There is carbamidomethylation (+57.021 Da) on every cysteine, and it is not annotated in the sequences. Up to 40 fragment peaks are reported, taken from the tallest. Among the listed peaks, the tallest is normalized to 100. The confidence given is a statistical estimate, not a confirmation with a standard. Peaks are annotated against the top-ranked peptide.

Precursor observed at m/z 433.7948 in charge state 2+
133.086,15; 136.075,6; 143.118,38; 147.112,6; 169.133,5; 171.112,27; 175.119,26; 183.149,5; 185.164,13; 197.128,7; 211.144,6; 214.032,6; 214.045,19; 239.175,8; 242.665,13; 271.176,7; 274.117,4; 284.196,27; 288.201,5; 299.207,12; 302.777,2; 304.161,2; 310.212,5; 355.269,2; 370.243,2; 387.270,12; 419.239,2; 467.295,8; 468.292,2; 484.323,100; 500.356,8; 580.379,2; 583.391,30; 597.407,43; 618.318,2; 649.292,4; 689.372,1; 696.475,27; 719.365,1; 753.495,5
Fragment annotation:
* 175.12 = y1 +R
* 288.20 = y2 +I
* 387.27 = y3 +V
* 484.32 = y4 +P
* 242.67 = y4++
* 583.39 = y5 +V
* 696.48 = y6 +L
* 171.11 = b2 +GL
* 284.20 = b3 +L
* 271.18 = y2-NH3
* 370.24 = y3-NH3
* 467.30 = y4-NH3
* 143.12 = a2
* 169.13 = int. VP-CO
* 197.13 = int. VP
* 310.21 = int. LVP
Best candidate: GLLVPVIR
Match probability: 99%
Alternatives: none found
Chemical formula: C41H75N11O9

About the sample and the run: Recorded for this sample: organism: Homo sapiens (ancient); material: dental calculus; extract: demineralized, SP3 protein extraction. Digestion of the proteins employed trypsin. Measurements were performed with Q Exactive as the instrument.